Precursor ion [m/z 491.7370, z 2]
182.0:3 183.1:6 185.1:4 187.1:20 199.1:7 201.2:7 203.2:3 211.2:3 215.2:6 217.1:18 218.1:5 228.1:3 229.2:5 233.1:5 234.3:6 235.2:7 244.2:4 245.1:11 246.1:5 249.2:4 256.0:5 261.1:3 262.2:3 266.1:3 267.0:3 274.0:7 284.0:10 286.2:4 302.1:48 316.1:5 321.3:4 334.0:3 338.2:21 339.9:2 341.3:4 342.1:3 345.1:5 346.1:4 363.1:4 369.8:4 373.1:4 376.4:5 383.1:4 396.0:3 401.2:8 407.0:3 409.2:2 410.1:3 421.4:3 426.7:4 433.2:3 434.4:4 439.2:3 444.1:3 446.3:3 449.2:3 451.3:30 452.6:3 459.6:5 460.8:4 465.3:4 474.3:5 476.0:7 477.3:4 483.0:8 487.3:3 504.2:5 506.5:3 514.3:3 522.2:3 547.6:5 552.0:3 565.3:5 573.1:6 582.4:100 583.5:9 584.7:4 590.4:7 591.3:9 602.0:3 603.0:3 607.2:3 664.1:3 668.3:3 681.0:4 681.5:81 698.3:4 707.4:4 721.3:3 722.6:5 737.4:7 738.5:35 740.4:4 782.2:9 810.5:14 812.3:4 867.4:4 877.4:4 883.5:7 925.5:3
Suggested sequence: DGEVMLYR, probability 0.99
Calculated monoisotopic mass: 981.4590 Da | Precursor mass error: +0.5 ppm | Bond coverage: 6 of 7 | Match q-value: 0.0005 | Organism: Mus musculus
Assigned peaks: b3-H2O 284.0, b3 302.1, y2 338.2, b4-H2O 383.1, b4 401.2, y3 451.3, prec-H2O²⁺ 483.0, y4-NH3 565.3, y4 582.4, y4+i 583.5, y5 681.5, y6 810.5, y7 867.4

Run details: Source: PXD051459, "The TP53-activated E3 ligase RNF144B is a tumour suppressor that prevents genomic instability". Sample species: Mus musculus. Sample details: material: oncogene-expressing (E1A, HRas G12V) mouse embryonic fibroblasts; genotype: Rnf144b knockdown (shRNA); medium: DMEM with 10% FBS. Digestion protease: trypsin. Instrument: Orbitrap Eclipse; fragmentation: HCD. Expect fragment mass errors of up to 0.5 m/z.